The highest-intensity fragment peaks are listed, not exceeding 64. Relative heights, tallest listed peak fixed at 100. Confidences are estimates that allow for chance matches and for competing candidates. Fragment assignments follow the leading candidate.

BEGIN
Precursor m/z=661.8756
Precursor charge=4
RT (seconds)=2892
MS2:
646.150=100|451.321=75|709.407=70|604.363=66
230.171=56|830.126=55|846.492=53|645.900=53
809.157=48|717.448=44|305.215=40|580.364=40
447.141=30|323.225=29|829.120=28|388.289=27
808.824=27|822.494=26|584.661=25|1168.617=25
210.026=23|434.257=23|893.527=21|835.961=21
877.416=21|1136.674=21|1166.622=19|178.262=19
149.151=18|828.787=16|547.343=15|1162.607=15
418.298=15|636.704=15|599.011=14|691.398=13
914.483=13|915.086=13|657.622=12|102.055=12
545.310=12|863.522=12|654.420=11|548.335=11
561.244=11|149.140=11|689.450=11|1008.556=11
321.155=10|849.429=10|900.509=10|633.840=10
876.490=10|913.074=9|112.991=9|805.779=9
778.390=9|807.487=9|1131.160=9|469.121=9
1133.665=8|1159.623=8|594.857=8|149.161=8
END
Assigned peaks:
y1: 451.321
y3: 709.407
cleaved tag: 305.215
y2: 580.364
y4: 822.494
b10³⁺: 584.661
y5: 893.527
y9²⁺: 835.961
y3-H2O: 691.398
precursor-NH3⁴⁺: 657.622
a1: 102.055
b7²⁺: 545.310
y6: 1008.556
b10²⁺: 876.490
int. DDK(tmtpro)D: 778.390
Peptide: ELGLEK(tmtpro)DDK(tmtpro)DAIEEK(tmtpro)
Posterior probability: 0.99
Lower-ranked matches: -
Theoretical neutral mass: 2643.4789 Da
Precursor mass error: -2.1 ppm
Share of listed intensity explained: 27%
Backbone bonds with an ion: 8 of 14
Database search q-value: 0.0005
Protein match: Lon protease homolog, mitochondrial (Lonp1, Q8CGK3)
Position in protein: 395-409
Species: Mus musculus
Observed mass: 2643.473 Da

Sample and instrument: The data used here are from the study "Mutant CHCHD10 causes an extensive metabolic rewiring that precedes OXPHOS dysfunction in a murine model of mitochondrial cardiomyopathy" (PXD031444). The sample was prepared from Mus musculus. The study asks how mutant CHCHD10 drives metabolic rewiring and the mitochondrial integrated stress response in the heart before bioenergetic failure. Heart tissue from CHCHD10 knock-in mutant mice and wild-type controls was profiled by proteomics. Conditions of this sample: material: heart. Peptides were generated by digestion with trypsin. Instrument: Orbitrap Fusion Lumos (fragmentation by HCD).